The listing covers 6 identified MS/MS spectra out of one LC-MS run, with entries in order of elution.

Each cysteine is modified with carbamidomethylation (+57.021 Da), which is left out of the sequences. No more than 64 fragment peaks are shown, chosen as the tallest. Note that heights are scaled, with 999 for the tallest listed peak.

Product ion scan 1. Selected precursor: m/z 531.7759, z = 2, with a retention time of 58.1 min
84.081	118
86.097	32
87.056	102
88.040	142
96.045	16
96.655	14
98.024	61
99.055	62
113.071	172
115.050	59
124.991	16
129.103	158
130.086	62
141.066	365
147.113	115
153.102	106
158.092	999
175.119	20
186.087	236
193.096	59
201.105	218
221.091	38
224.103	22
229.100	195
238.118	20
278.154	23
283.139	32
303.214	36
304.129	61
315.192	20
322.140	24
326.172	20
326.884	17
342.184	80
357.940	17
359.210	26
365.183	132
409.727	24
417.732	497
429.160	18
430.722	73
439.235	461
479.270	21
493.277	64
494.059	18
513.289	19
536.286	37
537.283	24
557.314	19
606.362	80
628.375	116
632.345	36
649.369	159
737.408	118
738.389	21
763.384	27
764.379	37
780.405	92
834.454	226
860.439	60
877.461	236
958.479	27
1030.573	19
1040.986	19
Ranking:
1) NAPMLK[+43.0058]SMK (prob. 90%)
2) [+43.0058]-NAPMLKSMK (prob. 5%)
The site of the modification is ambiguous.
Assigned peaks for the leading candidate: a2 at 158.092 | y7 2+ at 439.235 | y7 at 877.461 | b2 at 186.087 | internal PM-CO at 201.105 | internal PM at 229.100 | y5 at 649.369 | y1-H2O at 129.103 | y3 at 365.183 | immonium K-NH3 at 84.081 | y1 at 147.113 | a1 at 87.056 | y6 at 780.405 | internal PML at 342.184 | y7-NH3 2+ at 430.722 | y1-NH3 at 130.086 | y7-NH3 at 860.439 | y4 at 536.286 | y5-NH3 at 632.345 | immonium L/I at 86.097 | b3 at 283.139 | y6-NH3 at 763.384 | y2 at 278.154 | internal PMLK[+43.0058] at 513.289

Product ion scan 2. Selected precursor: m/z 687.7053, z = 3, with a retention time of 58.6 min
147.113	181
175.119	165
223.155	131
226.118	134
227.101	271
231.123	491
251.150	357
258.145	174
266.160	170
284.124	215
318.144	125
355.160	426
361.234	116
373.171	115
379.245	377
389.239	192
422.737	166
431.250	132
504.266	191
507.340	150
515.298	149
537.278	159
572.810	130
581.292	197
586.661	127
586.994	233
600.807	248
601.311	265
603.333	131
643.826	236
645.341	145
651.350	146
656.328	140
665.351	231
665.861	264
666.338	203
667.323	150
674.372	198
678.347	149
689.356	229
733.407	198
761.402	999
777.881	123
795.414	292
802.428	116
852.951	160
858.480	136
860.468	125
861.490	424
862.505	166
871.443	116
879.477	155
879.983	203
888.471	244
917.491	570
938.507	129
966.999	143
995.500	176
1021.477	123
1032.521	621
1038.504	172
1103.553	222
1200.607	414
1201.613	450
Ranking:
1) KHLKPEQPADGVSAVDLEK (prob. 99%)
Assigned peaks: y7 at 761.402 | y10 at 1032.521 | y9 at 917.491 | b11 at 1201.613 | internal PEQ at 355.160 | b7 at 861.490 | y12 at 1200.607 | b3 at 379.245 | internal HL at 251.150 | internal PE at 227.101 | b11 2+ at 601.311 | y12 2+ at 600.807 | y11 at 1103.553 | internal PAD at 284.124 | y6 at 674.372 | y3 at 389.239 | y4 at 504.266 | y1 at 147.113 | y2-H2O at 258.145 | b2 at 266.160 | b7-NH3 2+ at 422.737 | b4 at 507.340 | b9 2+ at 515.298 | y18 2+ at 966.999 | y13-NH3 2+ at 656.328 | internal QP at 226.118 | b7 2+ at 431.250 | internal HL-CO at 223.155 | y5 at 603.333 | b10 2+ at 572.810 | y8 at 860.468 | y15 2+ at 777.881 | b3-H2O at 361.234 | internal SAVD at 373.171

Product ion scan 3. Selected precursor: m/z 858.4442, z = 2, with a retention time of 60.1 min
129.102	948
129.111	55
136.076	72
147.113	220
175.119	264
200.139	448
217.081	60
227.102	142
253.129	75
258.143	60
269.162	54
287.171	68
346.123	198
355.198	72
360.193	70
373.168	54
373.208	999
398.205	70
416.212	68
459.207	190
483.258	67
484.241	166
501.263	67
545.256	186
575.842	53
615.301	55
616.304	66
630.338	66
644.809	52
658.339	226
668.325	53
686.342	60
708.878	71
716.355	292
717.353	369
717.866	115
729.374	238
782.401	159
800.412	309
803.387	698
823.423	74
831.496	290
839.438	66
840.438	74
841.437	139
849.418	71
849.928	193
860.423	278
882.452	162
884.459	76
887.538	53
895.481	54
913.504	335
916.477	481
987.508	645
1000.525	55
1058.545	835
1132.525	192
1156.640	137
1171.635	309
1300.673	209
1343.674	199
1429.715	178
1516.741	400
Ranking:
1) AKSEELAALSSQQPEK (prob. 99%)
Assigned peaks: y3 at 373.208 | y1-H2O at 129.102 | y10 at 1058.545 | y7 at 803.387 | y9 at 987.508 | y8 at 916.477 | b2 at 200.139 | y14 at 1516.741 | b9 at 913.504 | b8 at 800.412 | y11 at 1171.635 | y6 at 716.355 | b7 at 729.374 | b6 at 658.339 | y1 at 147.113 | y12 at 1300.673 | b13 at 1343.674 | internal SEE at 346.123 | prec-NH3 2+ at 849.928 | internal SEEL at 459.207 | b5 at 545.256 | y13 at 1429.715 | y4-NH3 at 484.241 | b8-H2O at 782.401 | internal PE at 227.102 | y3-H2O at 355.198 | b4-H2O at 398.205 | b4 at 416.212 | b3 at 287.171 | y4-H2O at 483.258 | y4 at 501.263 | y2-H2O at 258.143 | internal SE at 217.081 | b10 at 1000.525 | b9-H2O at 895.481 | b3-H2O at 269.162

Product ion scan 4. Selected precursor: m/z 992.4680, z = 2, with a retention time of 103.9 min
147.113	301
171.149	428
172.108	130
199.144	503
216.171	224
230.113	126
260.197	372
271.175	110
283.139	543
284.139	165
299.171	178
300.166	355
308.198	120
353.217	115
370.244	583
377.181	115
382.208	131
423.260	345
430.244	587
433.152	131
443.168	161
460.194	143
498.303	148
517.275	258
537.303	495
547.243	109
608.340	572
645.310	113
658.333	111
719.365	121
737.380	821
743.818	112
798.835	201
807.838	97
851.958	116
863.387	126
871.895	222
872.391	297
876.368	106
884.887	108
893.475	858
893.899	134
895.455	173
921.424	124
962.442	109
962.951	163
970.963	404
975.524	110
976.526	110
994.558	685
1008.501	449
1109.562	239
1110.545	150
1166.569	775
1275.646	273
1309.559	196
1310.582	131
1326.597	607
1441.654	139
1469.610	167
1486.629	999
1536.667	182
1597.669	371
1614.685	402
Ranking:
1) [+43.0058]-VVKQCCGTDGVEANYIK (prob. 99%)
Assigned peaks: y13 at 1486.629 | y8 at 893.475 | y6 at 737.380 | y11 at 1166.569 | y12 at 1326.597 | b3 at 370.244 | y5 at 608.340 | y4 at 537.303 | y9 at 1008.501 | y14 at 1614.685 | y2 at 260.197 | y14-NH3 at 1597.669 | y3 at 423.260 | y1 at 147.113 | y15 2+ 13C at 872.391 | y15 2+ at 871.895 | y14-H2O 2+ at 798.835 | y13-NH3 at 1469.610 | b4 at 498.303 | y15-NH3 2+ at 863.387 | y16 2+ at 921.424 | y6-H2O at 719.365 | b3-NH3 at 353.217 | y13 2+ at 743.818 | b5 at 658.333

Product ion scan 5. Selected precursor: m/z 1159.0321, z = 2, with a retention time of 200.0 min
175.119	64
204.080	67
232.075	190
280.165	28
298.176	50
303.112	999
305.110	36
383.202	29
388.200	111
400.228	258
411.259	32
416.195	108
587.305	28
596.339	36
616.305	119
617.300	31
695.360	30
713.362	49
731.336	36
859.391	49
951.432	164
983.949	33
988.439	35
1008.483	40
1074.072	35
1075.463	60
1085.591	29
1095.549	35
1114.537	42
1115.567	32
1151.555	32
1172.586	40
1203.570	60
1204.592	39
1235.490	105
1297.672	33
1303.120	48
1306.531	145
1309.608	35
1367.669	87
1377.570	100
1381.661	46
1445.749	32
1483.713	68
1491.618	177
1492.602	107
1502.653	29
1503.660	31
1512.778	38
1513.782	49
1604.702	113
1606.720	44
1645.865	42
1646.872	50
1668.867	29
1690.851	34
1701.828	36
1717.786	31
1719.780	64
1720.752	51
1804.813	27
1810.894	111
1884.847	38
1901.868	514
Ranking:
1) CAAIPSLLNAACSEQDSEPGAR (prob. 99%)
Assigned peaks: b3 at 303.112 | y18 at 1901.868 | y4 at 400.228 | b2 at 232.075 | y14 at 1491.618 | y18 2+ at 951.432 | y12 at 1306.531 | y6 at 616.305 | y15 at 1604.702 | a4 at 388.200 | b4 at 416.195 | y11 at 1235.490 | y13 at 1377.570 | a2 at 204.080 | y1 at 175.119 | y10 at 1075.463 | internal IPS at 298.176 | b7 at 713.362 | y8 at 859.391 | y18-NH3 at 1884.847 | internal PSLLNA at 596.339 | y7 at 731.336 | y9 at 988.439 | internal IPSL at 411.259 | y16 at 1717.786 | b7-H2O at 695.360 | y4-NH3 at 383.202 | internal IPS-H2O at 280.165 | y17 at 1804.813

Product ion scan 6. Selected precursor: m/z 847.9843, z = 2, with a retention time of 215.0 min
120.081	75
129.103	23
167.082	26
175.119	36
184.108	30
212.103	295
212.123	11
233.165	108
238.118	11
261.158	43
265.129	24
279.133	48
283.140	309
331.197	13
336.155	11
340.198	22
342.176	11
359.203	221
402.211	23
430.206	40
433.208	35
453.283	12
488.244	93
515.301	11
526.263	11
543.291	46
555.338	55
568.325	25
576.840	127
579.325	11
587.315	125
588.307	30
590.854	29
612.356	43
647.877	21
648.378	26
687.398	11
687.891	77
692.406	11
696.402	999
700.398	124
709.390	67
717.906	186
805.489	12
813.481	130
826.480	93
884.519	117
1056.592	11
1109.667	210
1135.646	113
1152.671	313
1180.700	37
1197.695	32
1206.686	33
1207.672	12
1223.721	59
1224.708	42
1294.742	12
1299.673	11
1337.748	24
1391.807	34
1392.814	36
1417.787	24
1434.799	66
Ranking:
1) FLPNAPK[+43.0058]ALIVEPSR (prob. 99%)
Assigned peaks: y10 at 1152.671 | internal PNA at 283.140 | internal PN at 212.103 | y3 at 359.203 | y13 2+ at 717.906 | y7 at 813.481 | y10 2+ at 576.840 | y5 at 587.315 | y6 at 700.398 | y8 at 884.519 | y10-NH3 at 1135.646 | a2 at 233.165 | y4 at 488.244 | immonium F at 120.081 | y13-NH3 2+ at 709.390 | y13 at 1434.799 | y11 at 1223.721 | b5 at 543.291 | b2 at 261.158 | y11 2+ at 612.356 | y1 at 175.119 | y11-NH3 at 1206.686 | internal PN-CO at 184.108 | y10-NH3 2+ at 568.325 | y13-NH3 at 1417.787 | y12 at 1337.748 | b3-H2O at 340.198 | internal PK[+43.0058]AL at 453.283 | b5-NH3 at 526.263 | y3-NH3 at 342.176

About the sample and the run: The sample was obtained from Homo sapiens. Experimental condition: strain: LoVo. Enzymatic digestion was performed using trypsin. The data were collected using HCD fragmentation.